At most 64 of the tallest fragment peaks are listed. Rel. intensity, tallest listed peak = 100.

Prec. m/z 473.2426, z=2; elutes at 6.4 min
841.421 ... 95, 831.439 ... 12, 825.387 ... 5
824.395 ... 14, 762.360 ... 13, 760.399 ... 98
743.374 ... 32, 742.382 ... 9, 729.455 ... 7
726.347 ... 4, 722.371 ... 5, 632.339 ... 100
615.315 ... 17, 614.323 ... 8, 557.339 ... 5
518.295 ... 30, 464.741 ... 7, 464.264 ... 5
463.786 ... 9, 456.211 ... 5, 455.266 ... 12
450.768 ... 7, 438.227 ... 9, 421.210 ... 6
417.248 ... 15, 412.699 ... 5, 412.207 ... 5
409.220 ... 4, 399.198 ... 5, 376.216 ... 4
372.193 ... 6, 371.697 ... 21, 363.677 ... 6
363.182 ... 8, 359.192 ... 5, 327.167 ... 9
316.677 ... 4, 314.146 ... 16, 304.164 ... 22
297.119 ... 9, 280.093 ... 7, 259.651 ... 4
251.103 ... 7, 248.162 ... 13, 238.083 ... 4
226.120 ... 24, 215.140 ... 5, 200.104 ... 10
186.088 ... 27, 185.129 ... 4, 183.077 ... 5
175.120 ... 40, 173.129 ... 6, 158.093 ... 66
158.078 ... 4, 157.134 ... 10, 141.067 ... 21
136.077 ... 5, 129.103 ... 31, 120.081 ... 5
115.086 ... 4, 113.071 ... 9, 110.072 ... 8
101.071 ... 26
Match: NAQNTLER
Confidence: firm, 99%
Modifications: none | Chemical formula: C37H64N14O15 | Calculated mass: 944.4676 Da | Mass error: +3.3 ppm | Explained intensity: 58% | Bonds covered: 7 of 7 | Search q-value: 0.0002 | Taxon: Acididesulfobacillus acetoxydans | Order not shown by the fragments: none
Marked peaks: y1+ +R = 175.120 | y2+ +E = 304.164 | y3+ +L = 417.248 | y4+ +T = 518.295 | y4++ = 259.651 | y5+ +N = 632.339 | y5++ = 316.677 | y6+ +Q = 760.399 | y7+ +A = 831.439 | b2+ +NA = 186.088 | b3+ +Q = 314.146 | y5-H2O+ = 614.323 | y5-NH3+ = 615.315 | y6-H2O+ = 742.382 | y6-NH3+ = 743.374 | y6-H2O++ = 371.697 | y6-NH3++ = 372.193 | b3-NH3+ = 297.119 | a2+ = 158.093 | int(AQ) = 200.104 | int(TL) = 215.140 | Q immonium = 101.071

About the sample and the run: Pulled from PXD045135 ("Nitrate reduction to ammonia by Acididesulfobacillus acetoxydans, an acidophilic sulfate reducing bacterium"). The sample was taken from Acididesulfobacillus acetoxydans. Conditions of this sample: strain: DSM 29876; material: cells; medium: anoxic basal medium with glycerol and yeast extract; time: mid-exponential phase; treatment: nitrate as electron acceptor (20 mM nitrate). Enzyme used for proteolysis: trypsin. For these measurements the instrument was Orbitrap Exploris 480 and fragmentation was done by HCD.